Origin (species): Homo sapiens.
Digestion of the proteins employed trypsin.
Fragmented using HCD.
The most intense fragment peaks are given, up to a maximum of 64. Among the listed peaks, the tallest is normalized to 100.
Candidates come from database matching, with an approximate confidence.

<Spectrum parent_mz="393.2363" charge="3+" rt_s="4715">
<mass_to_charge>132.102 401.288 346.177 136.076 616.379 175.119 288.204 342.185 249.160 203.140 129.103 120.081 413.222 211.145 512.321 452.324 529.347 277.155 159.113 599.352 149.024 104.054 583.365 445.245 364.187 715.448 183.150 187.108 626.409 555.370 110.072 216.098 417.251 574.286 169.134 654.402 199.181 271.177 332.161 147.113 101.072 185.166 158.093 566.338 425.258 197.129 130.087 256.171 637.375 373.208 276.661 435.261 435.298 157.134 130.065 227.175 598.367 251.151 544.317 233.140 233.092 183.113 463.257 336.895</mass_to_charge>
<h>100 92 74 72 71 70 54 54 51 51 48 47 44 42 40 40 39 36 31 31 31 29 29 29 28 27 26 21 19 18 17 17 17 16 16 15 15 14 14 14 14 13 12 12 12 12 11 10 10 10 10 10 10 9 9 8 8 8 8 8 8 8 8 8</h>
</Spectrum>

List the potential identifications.
LYSVVSQLIR (very strong, 99%)

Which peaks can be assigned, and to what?
101.07: Q immonium, 136.08: Y immonium, 158.09: y1-NH3, 159.11: int SV-CO, 175.12: y1, 187.11: int SV, 199.18: int LI-CO, 216.10: int SQ, 227.18: int LI, 249.16: a2, 271.18: y2-NH3, 277.16: b2, 288.20: y2, 346.18: b3-H2O, 364.19: b3, 373.21: int SVVS, 401.29: y3, 435.26: a4, 445.25: b4-H2O, 463.26: b4, 512.32: y4-NH3, 529.35: y4, 544.32: b5-H2O, 598.37: y5-H2O, 599.35: y5-NH3, 616.38: y5, 715.45: y6

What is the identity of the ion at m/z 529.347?
Peak at m/z 529.347, assigned y4: the last 4 residues (QLIR), charge 1+.

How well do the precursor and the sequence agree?
Expected m/z 393.2362; deviation +0.3 ppm.

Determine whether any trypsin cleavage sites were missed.
No missed sites.